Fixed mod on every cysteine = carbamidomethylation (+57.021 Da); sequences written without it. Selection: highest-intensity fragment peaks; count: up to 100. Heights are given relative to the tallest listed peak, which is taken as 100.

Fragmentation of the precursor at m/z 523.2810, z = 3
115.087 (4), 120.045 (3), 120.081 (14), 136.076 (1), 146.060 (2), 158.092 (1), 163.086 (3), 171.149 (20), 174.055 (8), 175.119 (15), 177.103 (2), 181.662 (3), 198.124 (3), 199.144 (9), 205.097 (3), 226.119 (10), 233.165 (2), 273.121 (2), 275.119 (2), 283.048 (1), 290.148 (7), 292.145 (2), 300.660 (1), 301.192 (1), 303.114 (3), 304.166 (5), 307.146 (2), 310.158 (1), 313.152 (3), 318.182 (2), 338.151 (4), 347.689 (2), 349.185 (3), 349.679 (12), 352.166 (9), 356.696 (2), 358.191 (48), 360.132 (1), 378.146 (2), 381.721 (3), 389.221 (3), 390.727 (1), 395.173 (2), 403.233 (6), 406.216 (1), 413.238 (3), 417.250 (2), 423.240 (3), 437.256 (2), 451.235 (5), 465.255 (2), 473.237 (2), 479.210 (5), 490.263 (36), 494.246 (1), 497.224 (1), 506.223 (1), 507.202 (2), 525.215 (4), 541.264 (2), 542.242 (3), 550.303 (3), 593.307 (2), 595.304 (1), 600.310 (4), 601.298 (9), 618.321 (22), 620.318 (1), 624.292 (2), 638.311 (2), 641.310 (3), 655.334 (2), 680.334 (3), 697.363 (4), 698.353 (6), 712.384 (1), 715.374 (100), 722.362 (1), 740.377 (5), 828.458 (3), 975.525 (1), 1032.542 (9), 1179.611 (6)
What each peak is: y1 175.119; y2 290.148; y3 403.233; y4 490.263; y5 618.321; y6 715.374; y6++ 358.191; y7 828.458; y8 975.525; y9 1032.542; y10 1179.611; b2 199.144; b3 389.221; b5 593.307; b6 740.377; y1-NH3 158.092; y2-NH3 273.121; y4-NH3 473.237; y5-H2O 600.310; y5-NH3 601.298; y5-H2O++ 300.660; y6-H2O 697.363; y6-NH3 698.353; y6-H2O++ 349.185; y6-NH3++ 349.679; y7-NH3++ 406.216; b6-H2O 722.362; a2 171.149; a6 712.384; int(FG-CO) 177.103; int(PQ-CO) 198.124; int(FG) 205.097; int(PQ) 226.119; int(PQS) 313.152; int(GFI) 318.182; int(W(kyn)F) 338.151; int(FGF) 352.166; int(W(kyn)FG) 395.173; int(PQSID) 541.264; int(W(kyn)FGF) 542.242; Imm-F 120.081
Leading candidate: VVW(kyn)FGFIPQSIDR
Reliability: high, 90%
Modifications: oxidation to kynurenine on W3 | Chemical formula: C75H110N18O19 | Precursor error: +1.1 ppm | Share of listed intensity explained: 79% | Bonds covered: 11 of 12 | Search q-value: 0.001 | Source protein: Possible dioxygenase (Rv3161c, O53311) | Position in protein: 287-299 | Protein's organism: Mycobacterium tuberculosis | Observed mass: 1566.821 Da | Residues whose order the peaks leave open: none

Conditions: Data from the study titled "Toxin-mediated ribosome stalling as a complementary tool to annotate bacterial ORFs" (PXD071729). organism=Mycobacterium tuberculosis H37Rv. Enzymatic digestion was performed using trypsin. Data were collected on Orbitrap Eclipse.